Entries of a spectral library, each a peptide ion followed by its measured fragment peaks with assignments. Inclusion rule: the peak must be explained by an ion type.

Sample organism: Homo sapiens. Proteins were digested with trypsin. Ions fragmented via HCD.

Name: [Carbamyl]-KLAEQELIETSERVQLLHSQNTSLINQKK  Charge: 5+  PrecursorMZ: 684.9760
129.102 | 100 y1-18
147.113 | 20 y1
173.092 | 13 int AE-28
201.087 | 14 int AE
215.139 | 14 int EL-28
216.098 | 13 int SQ
240.098 | 18 int EQ-18
242.150 | 14 int QL
243.109 | 17 int QN
243.134 | 17 int EL
258.108 | 26 int EQ
267.182 | 15 b2-18
275.208 | 33 y2
285.192 | 28 b2
339.202 | 15 b3-17
341.218 | 14 int VQL
356.229 | 25 b3
485.272 | 18 b4
500.283 | 16 y4-17
517.309 | 87 y4
613.330 | 21 b5
630.393 | 85 y5
699.373 | 38 y12(2+)
725.350 | 32 b6-17
742.373 | 69 b6
743.477 | 43 y6
775.429 | 16 y20(3+)
775.763 | 30 y20(3+) iso1
818.441 | 59 y21(3+)
830.510 | 33 y7
838.434 | 33 b7-17
855.459 | 39 b7
856.137 | 61 y22(3+)
1045.600 | 14 y9
1260.692 | 29 y11
How sure: near certain